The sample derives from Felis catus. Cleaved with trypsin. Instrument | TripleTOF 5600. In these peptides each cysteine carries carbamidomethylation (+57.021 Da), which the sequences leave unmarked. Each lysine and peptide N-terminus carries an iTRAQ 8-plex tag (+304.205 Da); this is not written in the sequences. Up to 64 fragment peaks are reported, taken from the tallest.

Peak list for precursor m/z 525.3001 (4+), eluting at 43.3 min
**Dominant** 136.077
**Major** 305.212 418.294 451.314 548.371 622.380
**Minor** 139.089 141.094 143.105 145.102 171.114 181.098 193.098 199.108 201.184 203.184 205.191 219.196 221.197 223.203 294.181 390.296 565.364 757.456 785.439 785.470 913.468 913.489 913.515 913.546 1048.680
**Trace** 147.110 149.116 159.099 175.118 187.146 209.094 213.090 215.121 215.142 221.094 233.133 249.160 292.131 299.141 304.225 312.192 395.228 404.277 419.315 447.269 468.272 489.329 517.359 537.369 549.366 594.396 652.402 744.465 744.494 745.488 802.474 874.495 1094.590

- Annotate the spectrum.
  m/z 136.08: immonium Y
m/z 418.29: b_1
m/z 548.37: y_2
m/z 622.38: b_3
m/z 451.31: y_1
m/z 305.21: tag ion
m/z 565.36: b_2
m/z 785.44: b_4
m/z 913.52: b_5
m/z 199.11: int. PT
m/z 390.30: a_1
m/z 171.11: int. PT-CO
m/z 294.18: int. PTI-H2O
m/z 757.46: a_4
m/z 1094.59: b_7-NH3
m/z 537.37: a_2
m/z 312.19: int. PTI
m/z 594.40: a_3
m/z 874.50: y_4

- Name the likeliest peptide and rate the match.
  LFGYQPTIYYPK, probability 99%

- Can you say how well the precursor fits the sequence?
  Referenced to the computed m/z of 525.3013, the error is -2.3 ppm.

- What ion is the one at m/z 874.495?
  mz=874.495; ion=y_4; description=the last 4 residues (YYPK), charge 1+

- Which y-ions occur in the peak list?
  y1, y2 and y4.

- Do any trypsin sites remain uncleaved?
  No, none.